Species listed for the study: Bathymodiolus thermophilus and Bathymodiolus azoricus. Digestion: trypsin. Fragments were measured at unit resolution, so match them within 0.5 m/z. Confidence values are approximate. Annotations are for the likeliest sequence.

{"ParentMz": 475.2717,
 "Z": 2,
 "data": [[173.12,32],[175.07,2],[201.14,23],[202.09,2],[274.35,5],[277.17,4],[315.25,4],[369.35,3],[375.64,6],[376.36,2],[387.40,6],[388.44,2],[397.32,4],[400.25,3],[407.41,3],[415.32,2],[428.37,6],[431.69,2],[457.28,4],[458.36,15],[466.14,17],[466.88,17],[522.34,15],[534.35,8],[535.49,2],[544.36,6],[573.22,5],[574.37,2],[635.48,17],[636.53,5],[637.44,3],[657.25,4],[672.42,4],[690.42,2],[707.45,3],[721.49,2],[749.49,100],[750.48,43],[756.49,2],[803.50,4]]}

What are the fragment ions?
- 407.41: y3 +FIK
- 522.34: y4 +D
- 635.48: y5 +I
- 749.49: y6 +N
- 201.14: b2 +SL
- 315.25: b3 +N
- 428.37: b4 +I
- 690.42: b6 +DF
- 803.50: b7 +I
- 672.42: b6-H2O
- 173.12: a2
- 466.14: p-H2O++
- 636.53: y5 isotope
- 750.48: y6 isotope

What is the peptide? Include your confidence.
SLNIDFIK (99%)

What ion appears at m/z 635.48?
The identity of the m/z 635.48 peak is y5: the last 5 residues (IDFIK), charge 1+.

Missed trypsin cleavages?
No.